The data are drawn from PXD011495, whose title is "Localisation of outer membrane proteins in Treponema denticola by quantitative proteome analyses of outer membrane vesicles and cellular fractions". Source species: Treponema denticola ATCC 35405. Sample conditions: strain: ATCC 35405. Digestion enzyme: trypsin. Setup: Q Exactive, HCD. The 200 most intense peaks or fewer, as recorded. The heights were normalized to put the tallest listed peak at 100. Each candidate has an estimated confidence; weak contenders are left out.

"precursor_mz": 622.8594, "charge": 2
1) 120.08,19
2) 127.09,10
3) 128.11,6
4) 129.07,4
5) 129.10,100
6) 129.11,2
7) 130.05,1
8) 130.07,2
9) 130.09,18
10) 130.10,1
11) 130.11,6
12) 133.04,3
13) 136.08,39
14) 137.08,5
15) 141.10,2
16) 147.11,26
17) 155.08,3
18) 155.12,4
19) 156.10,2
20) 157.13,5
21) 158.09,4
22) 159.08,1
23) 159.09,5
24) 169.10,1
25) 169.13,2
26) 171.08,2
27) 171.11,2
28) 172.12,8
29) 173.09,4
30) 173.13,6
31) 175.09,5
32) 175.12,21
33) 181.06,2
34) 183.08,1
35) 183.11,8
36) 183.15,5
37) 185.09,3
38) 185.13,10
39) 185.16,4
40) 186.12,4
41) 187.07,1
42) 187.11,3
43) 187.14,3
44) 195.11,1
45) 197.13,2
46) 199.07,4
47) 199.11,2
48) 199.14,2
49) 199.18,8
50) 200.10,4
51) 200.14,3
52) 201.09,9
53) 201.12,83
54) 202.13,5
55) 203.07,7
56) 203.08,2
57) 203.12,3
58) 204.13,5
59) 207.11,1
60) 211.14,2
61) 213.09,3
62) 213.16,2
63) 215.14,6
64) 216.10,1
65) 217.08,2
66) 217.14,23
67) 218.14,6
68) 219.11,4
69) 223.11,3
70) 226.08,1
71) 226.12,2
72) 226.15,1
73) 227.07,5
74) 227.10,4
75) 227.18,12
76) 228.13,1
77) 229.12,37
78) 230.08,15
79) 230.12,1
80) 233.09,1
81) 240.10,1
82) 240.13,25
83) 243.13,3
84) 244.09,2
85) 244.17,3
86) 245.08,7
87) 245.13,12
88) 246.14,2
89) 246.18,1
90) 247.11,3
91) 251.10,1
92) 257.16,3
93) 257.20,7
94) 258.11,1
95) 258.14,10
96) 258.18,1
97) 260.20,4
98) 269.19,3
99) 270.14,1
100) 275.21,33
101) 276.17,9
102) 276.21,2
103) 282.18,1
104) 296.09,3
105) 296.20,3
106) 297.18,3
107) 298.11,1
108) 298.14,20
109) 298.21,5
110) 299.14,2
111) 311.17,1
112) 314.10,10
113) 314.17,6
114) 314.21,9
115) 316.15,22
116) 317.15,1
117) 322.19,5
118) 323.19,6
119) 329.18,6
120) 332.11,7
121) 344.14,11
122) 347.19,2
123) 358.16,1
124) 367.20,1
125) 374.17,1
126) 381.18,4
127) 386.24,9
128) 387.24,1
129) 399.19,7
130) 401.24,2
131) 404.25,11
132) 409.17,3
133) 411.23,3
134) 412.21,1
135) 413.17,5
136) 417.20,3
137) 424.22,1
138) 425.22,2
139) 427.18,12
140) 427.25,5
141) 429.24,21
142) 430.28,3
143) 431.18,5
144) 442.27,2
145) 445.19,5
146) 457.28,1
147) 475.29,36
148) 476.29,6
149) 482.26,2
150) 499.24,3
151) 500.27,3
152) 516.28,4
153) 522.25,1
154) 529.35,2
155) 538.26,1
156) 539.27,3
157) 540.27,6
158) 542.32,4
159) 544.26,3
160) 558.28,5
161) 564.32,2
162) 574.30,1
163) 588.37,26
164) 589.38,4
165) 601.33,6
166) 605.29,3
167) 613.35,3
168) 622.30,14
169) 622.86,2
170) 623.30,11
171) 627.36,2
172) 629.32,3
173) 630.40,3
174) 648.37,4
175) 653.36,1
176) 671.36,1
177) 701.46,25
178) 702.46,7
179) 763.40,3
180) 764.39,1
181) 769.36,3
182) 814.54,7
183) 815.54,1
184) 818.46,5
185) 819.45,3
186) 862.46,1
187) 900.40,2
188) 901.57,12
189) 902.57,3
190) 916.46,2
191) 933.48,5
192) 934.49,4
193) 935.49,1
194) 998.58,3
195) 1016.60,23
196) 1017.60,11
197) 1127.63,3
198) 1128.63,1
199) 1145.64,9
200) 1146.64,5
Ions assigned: 129.10 [y1-H2O]; 130.09 [y1-NH3]; 147.11 [y1]; 201.12 [a2]; 202.13 [a2+i]; 229.12 [b2]; 230.12 [b2+i]; 257.20 [y2-H2O]; 258.18 [y2-NH3]; 275.21 [y2]; 276.21 [y2+i]; 296.20 [internal SLL-H2O]; 298.21 [internal LIA]; 311.17 [internal AEK-H2O]; 314.10 [internal EDS-H2O]; 314.17 [internal IAE]; 314.21 [internal SLL]; 316.15 [a3]; 317.15 [a3+i]; 329.18 [internal AEK]; 332.11 [internal EDS]; 344.14 [b3]; 386.24 [y3-H2O]; 387.24 [y3-H2O+i]; 404.25 [y3]; 413.17 [b4-H2O]; 427.25 [internal LIAE]; 429.24 [internal DSLL]; 431.18 [b4]; 442.27 [internal IAEK]; 445.19 [internal EDSL]; 457.28 [y4-H2O]; 475.29 [y4]; 476.29 [y4+i]; 544.26 [b5]; 564.32 [y10-H2O²⁺]; 588.37 [y5]; 589.38 [y5+i]; 622.86 [precursor²⁺]; 701.46 [y6]; 702.46 [y6+i]; 814.54 [y7]; 815.54 [y7+i]; 901.57 [y8]; 902.57 [y8+i]; 998.58 [y9-H2O]; 1016.60 [y9]; 1017.60 [y9+i]; 1127.63 [y10-H2O]; 1145.64 [y10]; 1146.64 [y10+i]
What it could be:
1) VEDSLLIAEKK (prob. 99%)
Modified residues: none; Elemental formula: C55H97N13O19; Precursor mass error: +1.5 ppm; Intensity explained: 49%; Bonds covered: 10 of 10; Neutral mass: 1243.704 Da; Termini: one end was not made by the enzyme; Residues the ladder does not order: none